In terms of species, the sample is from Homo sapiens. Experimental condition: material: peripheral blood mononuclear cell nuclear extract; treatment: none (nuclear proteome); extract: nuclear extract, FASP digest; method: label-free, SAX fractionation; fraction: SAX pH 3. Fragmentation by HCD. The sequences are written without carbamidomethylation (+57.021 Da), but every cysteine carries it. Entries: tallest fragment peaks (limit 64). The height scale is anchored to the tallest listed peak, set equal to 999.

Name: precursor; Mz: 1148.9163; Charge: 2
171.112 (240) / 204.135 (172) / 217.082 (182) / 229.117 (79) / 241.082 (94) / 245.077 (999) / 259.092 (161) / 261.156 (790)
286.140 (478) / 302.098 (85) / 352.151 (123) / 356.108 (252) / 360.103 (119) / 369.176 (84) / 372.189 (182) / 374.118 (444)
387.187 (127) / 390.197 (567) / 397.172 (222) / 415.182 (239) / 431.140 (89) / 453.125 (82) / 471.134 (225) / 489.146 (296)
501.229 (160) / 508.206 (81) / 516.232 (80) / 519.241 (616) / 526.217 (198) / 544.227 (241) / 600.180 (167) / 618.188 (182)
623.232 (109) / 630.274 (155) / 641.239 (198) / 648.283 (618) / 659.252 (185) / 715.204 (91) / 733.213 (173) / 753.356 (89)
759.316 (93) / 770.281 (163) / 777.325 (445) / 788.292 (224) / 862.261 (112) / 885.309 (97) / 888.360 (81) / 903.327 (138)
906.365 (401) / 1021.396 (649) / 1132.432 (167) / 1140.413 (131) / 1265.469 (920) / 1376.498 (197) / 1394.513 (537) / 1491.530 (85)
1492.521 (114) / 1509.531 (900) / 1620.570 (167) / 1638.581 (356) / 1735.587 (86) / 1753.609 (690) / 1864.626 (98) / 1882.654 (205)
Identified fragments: 204.135 [y2 +GK], 261.156 [y3 +G], 390.197 [y4 +E], 519.241 [y5 +E], 648.283 [y6 +E], 777.325 [y7 +E], 906.365 [y8 +E], 1021.396 [y9 +D], 1265.469 [y11 +DE], 1394.513 [y12 +E], 1509.531 [y13 +D], 1638.581 [y14 +E], 1753.609 [y15 +D], 1882.654 [y16 +E], 171.112 [b2 +GL], 286.140 [b3 +D], 415.182 [b4 +E], 544.227 [b5 +E], 659.252 [b6 +D], 788.292 [b7 +E], 903.327 [b8 +D], 372.189 [y4-H2O], 501.229 [y5-H2O], 630.274 [y6-H2O], 759.316 [y7-H2O], 888.360 [y8-H2O], 1132.432 [y10-H2O], 1376.498 [y12-H2O], 1491.530 [y13-H2O], 1492.521 [y13-NH3], 1620.570 [y14-H2O], 1735.587 [y15-H2O], 1864.626 [y16-H2O], 397.172 [b4-H2O], 526.217 [b5-H2O], 641.239 [b6-H2O], 770.281 [b7-H2O], 885.309 [b8-H2O], 387.187 [a4], 516.232 [a5], 1140.413 [parent-NH3++], 217.082 [DE-CO internal], 229.117 [LD internal], 241.082 [EE-H2O internal], 245.077 [DE internal], 259.092 [EE internal], 356.108 [DEE-H2O internal], 360.103 [DED internal], 374.118 [DEE internal], 489.146 [DEED internal]
Rank 1: GLDEEDEDEDEDEEEEEGGK (0.99)
Molecular formula: C88H129N21O51
Theoretical neutral mass: 2295.8146 Da
Mass error: +1.5 ppm
Explained intensity: 90%
Backbone bonds with an ion: 16 of 19
Organism: Homo sapiens